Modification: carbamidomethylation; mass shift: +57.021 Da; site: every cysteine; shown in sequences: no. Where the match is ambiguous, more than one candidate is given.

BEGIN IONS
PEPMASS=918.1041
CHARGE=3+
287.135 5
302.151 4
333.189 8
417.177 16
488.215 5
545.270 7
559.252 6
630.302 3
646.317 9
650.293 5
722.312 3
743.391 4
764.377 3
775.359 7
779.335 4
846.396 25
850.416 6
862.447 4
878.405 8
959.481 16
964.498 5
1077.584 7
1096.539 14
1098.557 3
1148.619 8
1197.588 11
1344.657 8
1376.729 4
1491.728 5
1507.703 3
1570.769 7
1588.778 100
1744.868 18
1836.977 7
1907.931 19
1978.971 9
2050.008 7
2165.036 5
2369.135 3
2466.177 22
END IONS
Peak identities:
m/z 333.189: y3
m/z 545.270: y5
m/z 646.317: y6
m/z 775.359: y7
m/z 846.396: y8
m/z 959.481: y9
m/z 1096.539: y10
m/z 1197.588: y11
m/z 1344.657: y12
m/z 1491.728: y13
m/z 1588.778: y14
m/z 1744.868: y16
m/z 1907.931: y17
m/z 1978.971: y18
m/z 2050.008: y19
m/z 2165.036: y20
m/z 2369.135: y22
m/z 2466.177: y23
m/z 287.135: b3
m/z 1570.769: y14-H2O
m/z 302.151: internal PGF
m/z 417.177: internal PGFD
m/z 488.215: internal PGFDA
m/z 559.252: internal PGFDAA
m/z 630.302: internal PFFTH
m/z 743.391: internal PFFTHL
First choice: TGQPGFDAAYGVPFFTHLAETPDASR
Reliability: very strong, 99%
Mods: none; Elemental formula: C125H178N32O39; Precursor mass error: -0.9 ppm; Explained intensity: 83%; Backbone bonds with an ion: 18 of 25; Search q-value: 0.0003; Organism: Streptomyces rimosus; Precursor neutral mass: 2751.290 Da

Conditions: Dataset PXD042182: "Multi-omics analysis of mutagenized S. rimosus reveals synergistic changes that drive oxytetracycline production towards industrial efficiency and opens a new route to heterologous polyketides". This one is from Streptomyces rimosus subsp. rimosus. Experimental condition: material: cells. Proteins were proteolysed with trypsin. Mass spectrometer used: Q Exactive HF. Where isotope peaks gave a fragment's charge, it was converted to its singly charged m/z.